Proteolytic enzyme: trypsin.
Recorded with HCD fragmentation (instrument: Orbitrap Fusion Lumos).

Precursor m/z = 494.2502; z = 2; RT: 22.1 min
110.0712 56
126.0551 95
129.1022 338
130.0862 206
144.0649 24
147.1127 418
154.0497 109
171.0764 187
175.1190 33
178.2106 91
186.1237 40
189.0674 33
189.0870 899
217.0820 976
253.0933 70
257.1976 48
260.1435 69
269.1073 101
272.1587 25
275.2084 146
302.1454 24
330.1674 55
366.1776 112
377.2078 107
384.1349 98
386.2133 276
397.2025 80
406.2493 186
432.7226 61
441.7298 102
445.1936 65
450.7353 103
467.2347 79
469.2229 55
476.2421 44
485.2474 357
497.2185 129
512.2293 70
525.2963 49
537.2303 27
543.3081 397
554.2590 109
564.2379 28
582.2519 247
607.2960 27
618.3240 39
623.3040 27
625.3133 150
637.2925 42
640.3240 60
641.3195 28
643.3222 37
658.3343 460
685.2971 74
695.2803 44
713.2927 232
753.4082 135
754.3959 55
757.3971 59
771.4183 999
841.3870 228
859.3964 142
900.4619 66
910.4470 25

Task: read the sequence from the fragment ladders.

A neutral mass of 986.486 Da follows from the precursor at m/z 494.2502 with charge 2+.

y series, read from the C-terminus, starting from water plus a proton (19.018):
y1 147.1127: +128.0949 = K
y2 275.2084: +128.0957 = K
y3 406.2493: +131.0409 = M
y4 543.3081: +137.0588 = H
y5 658.3343: +115.0262 = D
y6 771.4183: +113.0840 = L/I
y7 900.4619: +129.0436 = E
Going from the last y ion to the whole peptide (MH+): 87.03 = S

b ions: N-terminus first, starting mass one proton (1.007):
b2 217.0820: +216.0747 = tentatively D + T, or E + S, order unknown
b3 330.1674: +113.0854 = L/I
b4 445.1936: +115.0262 = D
b5 582.2519: +137.0583 = H
b6 713.2927: +131.0408 = M
b7 841.3870: +128.0943 = K
From the last b ion up to MH+ less water: 128.10 = K

SELDHMKK matches; calculated mass 986.486 Da. Note that the steps do not separate L from I.

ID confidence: 0.99
Peaks accounted for: 110.0712 -> H immonium, 129.1022 -> y1-H2O, 130.0862 -> y1-NH3, 147.1127 -> y1, 189.0870 -> a2, 217.0820 -> b2, 253.0933 -> internal DH, 257.1976 -> y2-H2O, 260.1435 -> internal MK, 269.1073 -> internal HM, 272.1587 -> y4^2, 275.2084 -> y2, 330.1674 -> b3, 366.1776 -> internal LDH, 377.2078 -> y6-H2O^2, 384.1349 -> internal DHM, 386.2133 -> y6^2, 397.2025 -> internal HMK, 406.2493 -> y3, 441.7298 -> y7-H2O^2, 445.1936 -> b4, 450.7353 -> y7^2, 485.2474 -> p-H2O^2, 497.2185 -> internal LDHM, 512.2293 -> internal DHMK, 525.2963 -> y4-H2O, 543.3081 -> y4, 554.2590 -> a5, 564.2379 -> b5-H2O, 582.2519 -> b5, 640.3240 -> y5-H2O, 658.3343 -> y5, 685.2971 -> a6, 695.2803 -> b6-H2O, 713.2927 -> b6, 753.4082 -> y6-H2O, 754.3959 -> y6-NH3, 771.4183 -> y6, 841.3870 -> b7, 900.4619 -> y7